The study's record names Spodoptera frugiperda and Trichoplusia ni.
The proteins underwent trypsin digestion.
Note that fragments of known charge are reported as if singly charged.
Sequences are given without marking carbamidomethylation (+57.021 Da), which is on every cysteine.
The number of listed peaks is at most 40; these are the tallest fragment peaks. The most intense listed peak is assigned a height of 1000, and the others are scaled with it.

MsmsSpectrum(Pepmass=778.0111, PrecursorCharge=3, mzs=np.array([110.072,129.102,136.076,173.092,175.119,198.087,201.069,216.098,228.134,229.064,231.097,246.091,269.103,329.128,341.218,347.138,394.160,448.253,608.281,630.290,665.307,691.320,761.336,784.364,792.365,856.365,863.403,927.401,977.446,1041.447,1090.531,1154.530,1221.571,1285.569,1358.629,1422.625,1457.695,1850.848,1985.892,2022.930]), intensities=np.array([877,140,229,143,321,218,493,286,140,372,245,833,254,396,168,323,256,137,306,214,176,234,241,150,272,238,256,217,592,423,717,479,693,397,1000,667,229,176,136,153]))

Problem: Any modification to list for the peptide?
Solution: Yes. Modification(s): oxidation on M15.

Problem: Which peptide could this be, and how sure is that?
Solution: MNTATEYVHMLNATM(+15.99)CATTR
Certainty: 99%
Alternative assignments: -

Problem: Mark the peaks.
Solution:
ion	m/z
y12-64	1358.63
immonium H	110.07
b2	246.09
y10-64	1090.53
y11-64	1221.57
y12	1422.63
y9-64	977.45
y10	1154.53
y9	1041.45
y11	1285.57
b3-18	329.13
b2-17	229.06
b3	347.14
y1	175.12
y5	608.28
int(NT)	216.10
y7-64	792.37
int(TEY)	394.16
y8-64	863.40
int(TE)	231.10
y7	856.37
y6-64	691.32
immonium Y	136.08
y13-64	1457.70
int(NT-18)	198.09
y8	927.40
y16-64	1850.85
y18-64	2022.93
int(TA)	173.09
int(LN)	228.13
y4	448.25
y17	1985.89

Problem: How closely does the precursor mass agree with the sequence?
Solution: The m/z calculates to 778.0111, so the error is -0.1 ppm.

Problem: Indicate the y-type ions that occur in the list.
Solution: y1, y4, y5, y7, y8, y9, y10, y11, y12 and y17.

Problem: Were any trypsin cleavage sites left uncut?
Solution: Zero missed sites.